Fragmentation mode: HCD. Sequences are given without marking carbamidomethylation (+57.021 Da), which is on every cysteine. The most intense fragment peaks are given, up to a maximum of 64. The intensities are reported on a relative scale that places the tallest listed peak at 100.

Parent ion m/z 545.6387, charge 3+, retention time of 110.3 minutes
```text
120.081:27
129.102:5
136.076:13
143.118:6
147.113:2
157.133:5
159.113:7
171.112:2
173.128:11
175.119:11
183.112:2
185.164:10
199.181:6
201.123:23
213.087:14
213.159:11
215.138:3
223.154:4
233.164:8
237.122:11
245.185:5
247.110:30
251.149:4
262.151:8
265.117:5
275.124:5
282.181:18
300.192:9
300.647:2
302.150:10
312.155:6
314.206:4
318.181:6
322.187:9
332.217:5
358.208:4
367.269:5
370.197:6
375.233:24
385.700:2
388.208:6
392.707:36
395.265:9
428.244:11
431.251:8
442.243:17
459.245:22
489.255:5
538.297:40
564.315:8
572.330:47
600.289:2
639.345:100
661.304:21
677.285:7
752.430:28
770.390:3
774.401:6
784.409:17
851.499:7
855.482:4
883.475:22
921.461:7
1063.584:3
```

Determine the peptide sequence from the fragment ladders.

Precursor m/z 545.6387 at 3+ works out to 1633.894 Da neutral mass.

y series from the C-terminal end, starting value H2O + H+ (19.018):
y1 175.119: +156.101 = R
y2 262.151: +87.032 = S
y3 375.233: +113.082 = L/I
y4 538.297: +163.064 = Y
y5 639.345: +101.048 = T
y6 752.430: +113.085 = L/I
y7 851.499: +99.069 = V
y9 1063.584: +212.085 = perhaps D + P (order unknown)
Beyond the last y ion, up to the whole peptide (MH+): 571.32 = unidentified residues

b series from the N-terminal end, starting value H+ (1.007):
b? 322.187: +321.180 = unidentified residues
b? 459.245: +137.058 = H
b? 572.330: +113.085 = L/I
b? 784.409: +212.079 = perhaps D + P (order unknown)
b? 883.475: +99.066 = V

Sequence with mass gaps: [321.180 Da]HL[212.079 Da]VLTYLSR. Each L may be isoleucine.

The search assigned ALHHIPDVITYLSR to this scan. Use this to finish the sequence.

321.180: ALH, 321.180 by calculation
212.079: PD, 212.080 by calculation
The peptide's calculated mass is 1633.894 Da.

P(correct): 99%
Marked peaks: {"y5": 639.345, "b5": 572.330, "y4": 538.297, "b7^2": 392.707, "y6": 752.430, "y3": 375.233, "int. LS": 201.123, "b4": 459.245, "b8": 883.475, "b8^2": 442.243, "b7": 784.409, "int. PD": 213.087, "imm Y": 136.076, "int. TY-CO": 237.122, "int. VI": 213.159, "y1": 175.119, "int. LS-CO": 173.128, "int. VI-CO": 185.164, "b3": 322.187, "a4": 431.251, "y2": 262.151, "y7": 851.499, "int. PDV": 312.155, "int. LHH": 388.208, "a2": 157.133, "int. TY": 265.117, "int. HH": 275.124, "int. LH-CO": 223.154, "a8": 855.482, "int. LH": 251.149, "int. VIT": 314.206, "y3-NH3": 358.208, "int. IT": 215.138, "y9": 1063.584, "int. LS-H2O": 183.112}